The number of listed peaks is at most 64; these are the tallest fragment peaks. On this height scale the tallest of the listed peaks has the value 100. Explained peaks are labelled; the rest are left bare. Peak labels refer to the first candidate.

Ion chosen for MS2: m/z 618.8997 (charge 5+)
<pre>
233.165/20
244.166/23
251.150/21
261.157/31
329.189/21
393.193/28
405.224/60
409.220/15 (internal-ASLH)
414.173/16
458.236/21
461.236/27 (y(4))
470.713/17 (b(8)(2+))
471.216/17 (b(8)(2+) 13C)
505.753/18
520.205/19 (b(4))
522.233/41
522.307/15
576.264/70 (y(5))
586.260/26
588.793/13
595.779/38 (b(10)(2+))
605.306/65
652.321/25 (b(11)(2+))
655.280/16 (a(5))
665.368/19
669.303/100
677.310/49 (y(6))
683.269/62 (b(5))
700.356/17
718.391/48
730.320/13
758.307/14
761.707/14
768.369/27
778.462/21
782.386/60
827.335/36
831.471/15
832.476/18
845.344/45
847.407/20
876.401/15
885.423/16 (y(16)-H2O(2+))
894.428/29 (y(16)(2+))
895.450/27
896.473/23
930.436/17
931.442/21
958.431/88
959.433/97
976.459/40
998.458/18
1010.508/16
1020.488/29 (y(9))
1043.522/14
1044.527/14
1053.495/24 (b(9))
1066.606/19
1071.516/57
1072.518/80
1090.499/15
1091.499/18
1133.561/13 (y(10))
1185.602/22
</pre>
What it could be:
* KM(ox)DEYVASLHLPSFDAHLTELTDDQAK (0.90)
Mods: oxidation on M2 | Chemical formula: C135H208N34O47S | Error: -1.0 ppm | Explained intensity: 24% | Observed mass: 3089.462 Da | Order not fixed by the main ion series: K1-E4, V6-S8, P12-H17, T19-L21, D24-K27

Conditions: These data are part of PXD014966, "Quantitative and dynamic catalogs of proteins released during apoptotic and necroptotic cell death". In terms of species, the sample is from Homo sapiens. Urea denaturation and sonication, DTT reduction, iodoacetamide alkylation, LysC/trypsin overnight digestion, C18 StageTip cleanup; label-free LC-MS/MS on Orbitrap instruments. Conditions of this sample: time: 7 h; method: label-free. Digested with trypsin. Acquired with HCD fragmentation.